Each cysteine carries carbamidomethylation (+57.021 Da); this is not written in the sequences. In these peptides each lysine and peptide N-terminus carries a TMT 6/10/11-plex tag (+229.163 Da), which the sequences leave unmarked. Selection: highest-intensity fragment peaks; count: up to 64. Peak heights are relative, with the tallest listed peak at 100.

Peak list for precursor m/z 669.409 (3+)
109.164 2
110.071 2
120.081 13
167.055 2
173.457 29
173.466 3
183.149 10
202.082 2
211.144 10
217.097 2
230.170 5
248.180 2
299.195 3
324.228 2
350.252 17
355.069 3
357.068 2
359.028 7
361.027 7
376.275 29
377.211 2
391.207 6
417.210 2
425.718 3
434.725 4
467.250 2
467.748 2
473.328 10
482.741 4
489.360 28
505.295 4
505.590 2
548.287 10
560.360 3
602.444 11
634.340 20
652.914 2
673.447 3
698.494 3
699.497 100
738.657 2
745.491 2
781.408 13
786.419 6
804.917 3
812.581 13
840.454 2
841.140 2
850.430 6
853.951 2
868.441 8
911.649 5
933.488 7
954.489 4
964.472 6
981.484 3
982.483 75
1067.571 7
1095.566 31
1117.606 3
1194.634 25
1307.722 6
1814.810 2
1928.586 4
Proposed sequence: FQEFSNIVIPLIK, 0.99
Modified residues: only the fixed ones; Molecular formula: C91[13C]8H158N18[15N]2O23; Theoretical neutral mass: 2005.2018 Da; Intensity explained: 73%; Bond coverage: 11 of 12; Source protein: Proteasome adapter and scaffold protein ECM29 (ECPAS, Q5VYK3); Residues: 1651-1663; Organism: Homo sapiens; Observed mass: 2005.205 Da; Order not fixed by the main ion series: F1-Q2
Peak assignments: {"120.08": "immonium F", "183.15": "int IP-CO", "202.08": "int SN", "211.14": "int IP", "230.17": "whole tag", "324.23": "int IPL", "350.25": "y4^2+", "376.28": "y1", "489.36": "y2", "505.30": "b2", "602.44": "y3", "634.34": "b3", "699.50": "y4", "781.41": "b4", "812.58": "y5", "850.43": "b5-H2O", "868.44": "b5", "911.65": "y6", "954.49": "a6", "964.47": "b6-H2O", "982.48": "b6", "1067.57": "a7", "1095.57": "b7", "1194.63": "b8", "1307.72": "b9"}

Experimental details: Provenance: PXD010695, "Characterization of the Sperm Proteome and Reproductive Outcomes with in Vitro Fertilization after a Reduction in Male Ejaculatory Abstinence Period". Taxonomy: Homo sapiens. Digestion: trypsin. Acquisition: HCD on Orbitrap Fusion.